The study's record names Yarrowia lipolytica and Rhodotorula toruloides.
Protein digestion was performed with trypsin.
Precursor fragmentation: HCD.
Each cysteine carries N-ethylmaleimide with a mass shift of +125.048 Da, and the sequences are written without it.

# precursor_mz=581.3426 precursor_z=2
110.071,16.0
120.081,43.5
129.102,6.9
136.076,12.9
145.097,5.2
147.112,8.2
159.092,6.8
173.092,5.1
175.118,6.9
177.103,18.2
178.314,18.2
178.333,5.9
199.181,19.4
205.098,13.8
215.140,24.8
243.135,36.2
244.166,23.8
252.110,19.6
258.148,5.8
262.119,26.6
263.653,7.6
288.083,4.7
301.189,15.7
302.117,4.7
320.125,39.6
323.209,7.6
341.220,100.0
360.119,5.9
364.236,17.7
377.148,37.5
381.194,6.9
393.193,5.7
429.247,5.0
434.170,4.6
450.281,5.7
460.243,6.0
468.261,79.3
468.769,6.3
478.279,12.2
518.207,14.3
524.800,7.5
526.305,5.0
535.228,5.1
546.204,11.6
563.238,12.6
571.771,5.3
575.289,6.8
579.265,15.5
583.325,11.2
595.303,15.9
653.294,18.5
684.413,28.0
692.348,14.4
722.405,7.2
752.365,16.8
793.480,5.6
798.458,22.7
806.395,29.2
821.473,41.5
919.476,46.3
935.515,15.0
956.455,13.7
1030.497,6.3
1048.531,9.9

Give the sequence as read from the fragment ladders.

The 2+ precursor ion, m/z 581.3426, has neutral mass 1160.671 Da.

In the y series, reading runs from the C-terminus and begins at water plus a proton (19.018):
y1 147.112: +128.094 = K
y2 244.166: +97.054 = P
y3 341.220: +97.054 = P
y? 684.413: +343.193 = an unassigned stretch
y? 798.458: +114.045 = N
y? 935.515: +137.057 = H
Remainder from the last y ion to MH+: 226.16 = perhaps L/I + L/I

The b series is read from the N-terminus and starts from a proton (1.007):
b? 364.236: +363.229 = an unassigned stretch
b? 478.279: +114.043 = N
b? 722.405: +244.126 = a mass that would fit F + P, or L/I + M
b? 821.473: +99.068 = V
How far from the last b ion to MH+ minus water? 322.19 = an unassigned stretch

Partial sequence: [226.16 Da]HN[244.126 Da]VPPK.

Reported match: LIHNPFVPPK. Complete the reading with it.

Gap 226.16 -> LI (226.168)
Gap 244.126 -> PF (244.121)
Calculated mass 1160.671 Da; observed 1160.671 Da.

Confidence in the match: confident
Labelled peaks:
110.071 → H immonium
120.081 → F immonium
129.102 → y1-H2O
147.112 → y1
199.181 → a2
244.166 → y2
252.110 → internal-HN
323.209 → y3-H2O
341.220 → y3
364.236 → b3
450.281 → a4
468.261 → y8^2
478.279 → b4
524.800 → y9^2
684.413 → y6
722.405 → b6
793.480 → a7
798.458 → y7
821.473 → b7
935.515 → y8